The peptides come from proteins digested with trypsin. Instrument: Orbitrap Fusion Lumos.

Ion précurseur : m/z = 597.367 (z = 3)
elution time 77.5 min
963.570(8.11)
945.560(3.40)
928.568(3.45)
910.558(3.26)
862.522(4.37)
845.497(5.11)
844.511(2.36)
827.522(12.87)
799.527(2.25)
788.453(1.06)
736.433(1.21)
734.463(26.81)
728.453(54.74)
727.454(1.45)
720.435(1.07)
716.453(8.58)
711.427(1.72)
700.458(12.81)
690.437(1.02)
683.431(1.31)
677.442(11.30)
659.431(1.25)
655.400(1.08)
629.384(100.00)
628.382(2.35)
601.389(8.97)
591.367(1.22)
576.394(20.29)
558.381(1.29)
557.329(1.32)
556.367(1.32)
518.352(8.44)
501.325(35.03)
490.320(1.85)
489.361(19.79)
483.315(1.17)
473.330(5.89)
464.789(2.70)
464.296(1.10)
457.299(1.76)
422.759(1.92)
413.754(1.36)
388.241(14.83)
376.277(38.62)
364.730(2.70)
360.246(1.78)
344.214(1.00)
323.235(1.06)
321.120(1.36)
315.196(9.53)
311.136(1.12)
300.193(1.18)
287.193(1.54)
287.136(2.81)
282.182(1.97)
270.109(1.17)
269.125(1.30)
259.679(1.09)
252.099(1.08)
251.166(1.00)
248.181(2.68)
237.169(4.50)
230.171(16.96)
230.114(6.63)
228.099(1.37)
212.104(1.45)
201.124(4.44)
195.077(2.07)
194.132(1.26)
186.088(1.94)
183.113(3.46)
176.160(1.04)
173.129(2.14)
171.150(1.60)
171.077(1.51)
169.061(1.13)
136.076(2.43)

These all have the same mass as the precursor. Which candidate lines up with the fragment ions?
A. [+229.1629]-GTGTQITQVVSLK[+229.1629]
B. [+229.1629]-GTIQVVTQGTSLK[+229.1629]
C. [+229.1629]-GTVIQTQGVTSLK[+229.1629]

Answer: B
Ion types: b and y; matched: 5 for A, 14 for B and 7 for C.

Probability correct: 99%
Peak identities: int VT-CO 173.129, int VT-H2O 183.113, int QG 186.088, int VT 201.124, int TQ-H2O 212.104, int TQ 230.114, intact tag 230.171, int TQG-H2O 269.125, int VVT-H2O 282.182, int TQG 287.136, b1+ 287.193, int VVT 300.193, a2+ 360.246, y1+ 376.277, b2+ 388.241, y6-H2O++ 422.759, a3+ 473.330, b3-H2O+ 483.315, y2+ 489.361, b3+ 501.325, y3-H2O+ 558.381, y3+ 576.394, precursor-H2O+++ 591.367, a4+ 601.389, b4+ 629.384, y4-H2O+ 659.431, y4+ 677.442, a5+ 700.458, b5-NH3+ 711.427, y5-H2O+ 716.453, b5+ 728.453, y5+ 734.463, a6+ 799.527, b6+ 827.522, y6-H2O+ 844.511, y6-NH3+ 845.497, y6+ 862.522, b7-H2O+ 910.558, b7+ 928.568, y7-H2O+ 945.560, y7+ 963.570